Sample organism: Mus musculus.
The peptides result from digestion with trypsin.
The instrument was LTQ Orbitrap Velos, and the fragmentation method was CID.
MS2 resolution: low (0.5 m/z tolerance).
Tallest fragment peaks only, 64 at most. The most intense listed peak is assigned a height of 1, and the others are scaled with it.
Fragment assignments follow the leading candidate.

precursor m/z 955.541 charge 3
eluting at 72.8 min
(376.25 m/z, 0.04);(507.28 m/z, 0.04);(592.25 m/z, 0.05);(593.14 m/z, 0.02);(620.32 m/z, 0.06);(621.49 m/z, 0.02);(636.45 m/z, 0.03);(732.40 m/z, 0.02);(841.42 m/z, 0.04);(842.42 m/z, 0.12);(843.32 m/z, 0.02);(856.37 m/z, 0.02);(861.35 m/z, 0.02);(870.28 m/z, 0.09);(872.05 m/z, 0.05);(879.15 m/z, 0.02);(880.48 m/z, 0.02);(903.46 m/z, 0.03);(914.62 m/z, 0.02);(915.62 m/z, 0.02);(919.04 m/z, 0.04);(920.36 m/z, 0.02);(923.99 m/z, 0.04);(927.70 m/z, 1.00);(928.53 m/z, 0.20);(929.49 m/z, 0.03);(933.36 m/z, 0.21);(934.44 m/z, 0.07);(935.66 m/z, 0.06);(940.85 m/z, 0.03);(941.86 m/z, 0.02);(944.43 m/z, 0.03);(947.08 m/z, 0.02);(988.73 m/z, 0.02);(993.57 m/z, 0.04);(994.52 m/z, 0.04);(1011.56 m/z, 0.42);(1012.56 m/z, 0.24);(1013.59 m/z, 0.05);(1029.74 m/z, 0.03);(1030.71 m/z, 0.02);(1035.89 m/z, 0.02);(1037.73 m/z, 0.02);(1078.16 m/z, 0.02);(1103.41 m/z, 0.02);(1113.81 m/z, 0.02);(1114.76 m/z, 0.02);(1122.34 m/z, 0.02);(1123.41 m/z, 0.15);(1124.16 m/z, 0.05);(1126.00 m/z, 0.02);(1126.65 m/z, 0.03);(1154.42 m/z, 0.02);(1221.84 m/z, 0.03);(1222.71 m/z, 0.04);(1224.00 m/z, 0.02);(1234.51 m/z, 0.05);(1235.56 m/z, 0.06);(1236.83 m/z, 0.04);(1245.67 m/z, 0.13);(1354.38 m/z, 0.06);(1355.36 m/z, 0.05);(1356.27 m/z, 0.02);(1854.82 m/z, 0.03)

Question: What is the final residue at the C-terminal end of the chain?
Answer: Lysine, symbol K.

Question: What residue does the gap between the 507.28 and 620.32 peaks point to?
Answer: The gap amounts to 113.04; the matching residue is leucine or isoleucine (L/I) at residue mass 113.08.

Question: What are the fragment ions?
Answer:
376.25: y1
507.28: b2
592.25: a3
620.32: b3
621.49: b3 M+1
870.28: b11 2+
872.05: y12 2+
880.48: b5
914.62: y6
927.70: b12 2+
1011.56: y7
1012.56: y7 M+1
1123.41: y16 2+
1126.65: y8
1245.67: b18 2+

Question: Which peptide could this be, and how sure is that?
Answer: (tmt)-YNIPYIETSAK(tmt)DPPLNVDK(tmt), probability 99%

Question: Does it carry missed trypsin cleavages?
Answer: The sequence shows 1: after K11.

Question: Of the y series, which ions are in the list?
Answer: y1, y6, y7, y8, y12 and y16.

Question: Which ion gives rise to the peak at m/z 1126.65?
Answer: Identity of m/z 1126.65: y8 - the last 8 residues (DPPLNVDK), charge 1+.

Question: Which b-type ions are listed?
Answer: b2, b3, b5, b11, b12 and b18.